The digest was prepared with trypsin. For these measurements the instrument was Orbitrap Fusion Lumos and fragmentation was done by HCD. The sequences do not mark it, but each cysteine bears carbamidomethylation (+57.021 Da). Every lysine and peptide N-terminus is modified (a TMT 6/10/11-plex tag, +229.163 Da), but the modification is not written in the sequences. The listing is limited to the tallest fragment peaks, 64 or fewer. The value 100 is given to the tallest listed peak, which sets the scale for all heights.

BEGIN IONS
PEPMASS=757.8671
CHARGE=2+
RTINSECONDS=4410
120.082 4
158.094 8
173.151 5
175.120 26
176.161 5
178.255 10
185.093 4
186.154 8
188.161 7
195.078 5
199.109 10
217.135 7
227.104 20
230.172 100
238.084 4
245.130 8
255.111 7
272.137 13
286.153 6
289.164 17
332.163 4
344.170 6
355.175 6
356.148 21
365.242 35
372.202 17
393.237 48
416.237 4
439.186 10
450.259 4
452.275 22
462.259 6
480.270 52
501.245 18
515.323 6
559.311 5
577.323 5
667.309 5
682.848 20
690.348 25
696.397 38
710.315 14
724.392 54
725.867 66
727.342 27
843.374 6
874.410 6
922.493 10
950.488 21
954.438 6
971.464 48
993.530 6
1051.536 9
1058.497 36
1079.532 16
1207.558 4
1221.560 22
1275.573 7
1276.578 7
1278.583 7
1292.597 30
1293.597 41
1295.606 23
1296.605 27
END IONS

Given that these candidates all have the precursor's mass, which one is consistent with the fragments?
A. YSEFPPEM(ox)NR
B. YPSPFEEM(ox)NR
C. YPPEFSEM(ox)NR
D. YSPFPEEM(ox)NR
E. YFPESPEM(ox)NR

Selected: D, YSPFPEEM(ox)NR. b and y ions with a match: 6 for A, 6 for B, 5 for C, 8 for D and 5 for E.

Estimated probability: 99%
Annotation:
y1+ +R: 175.120
y2+ +N: 289.164
b1+ +Y: 393.237
b2+ +S: 480.270
b3+ +P: 577.323
b4+ +F: 724.392
b6+ +PE: 950.488
b7+ +E: 1079.532
y1-NH3+: 158.094
y2-NH3+: 272.137
y3-CH4SO+: 372.202
y4-CH4SO+: 501.245
y6-CH4SO+: 727.342
y7-CH4SO+: 874.410
y8-CH4SO+: 971.464
y9-CH4SO+: 1058.497
b2-H2O+: 462.259
b3-H2O+: 559.311
a1+: 365.242
a2+: 452.275
a4+: 696.397
a6+: 922.493
a7+: 1051.536
precursor-CH4SO++: 725.867
SPF internal: 332.163
PEE internal: 356.148
F immonium: 120.082
cleaved tag: 230.172